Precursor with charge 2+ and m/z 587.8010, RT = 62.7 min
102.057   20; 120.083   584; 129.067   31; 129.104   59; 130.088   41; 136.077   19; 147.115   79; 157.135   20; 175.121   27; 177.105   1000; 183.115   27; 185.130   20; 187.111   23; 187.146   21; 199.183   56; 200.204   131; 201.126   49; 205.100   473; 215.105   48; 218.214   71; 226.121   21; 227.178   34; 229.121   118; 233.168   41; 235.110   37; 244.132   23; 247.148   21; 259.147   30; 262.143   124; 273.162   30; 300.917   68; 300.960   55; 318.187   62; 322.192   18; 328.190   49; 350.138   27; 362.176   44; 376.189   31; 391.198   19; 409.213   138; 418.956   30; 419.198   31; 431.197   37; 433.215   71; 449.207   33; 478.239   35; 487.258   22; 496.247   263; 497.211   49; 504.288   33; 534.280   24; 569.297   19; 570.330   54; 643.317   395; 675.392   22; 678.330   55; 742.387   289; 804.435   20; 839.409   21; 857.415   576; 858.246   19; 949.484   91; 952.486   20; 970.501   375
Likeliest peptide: GFLDVFSFDK (99%)
PTMs: none | Elemental formula: C57H79N11O16 | Cleavages seen: 8 of 9 | Organism: Carnobacterium maltaromaticum | Residues the ladder does not order: G1-F2
Assignments:
177.105  a2
120.083  immonium F
857.415  y7
205.100  b2
643.317  y5
970.501  y8
742.387  y6
496.247  y4
409.213  y3
262.143  y2
229.121  LD internal
147.115  y1
433.215  b4
318.187  b3
129.104  y1-H2O
201.126  LD-CO internal
328.190  LDV internal
497.211  FSFD internal
215.105  DV internal
362.176  DVF internal
130.088  y1-NH3
235.110  FS internal
478.239  y4-H2O
449.207  DVFS internal
376.189  FLD internal
350.138  SFD internal
187.111  DV-CO internal
244.132  y2-H2O
247.148  VF internal
839.409  y7-H2O
952.486  y8-H2O

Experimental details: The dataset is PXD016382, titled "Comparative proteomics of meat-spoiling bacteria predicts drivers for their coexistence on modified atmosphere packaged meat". Sample conditions: material: bacterial cells; medium: meat simulation medium; time: exponential growth phase. Enzymatic digestion was performed using trypsin. Fragmentation was carried out by HCD, with Q Exactive HF-X as the instrument.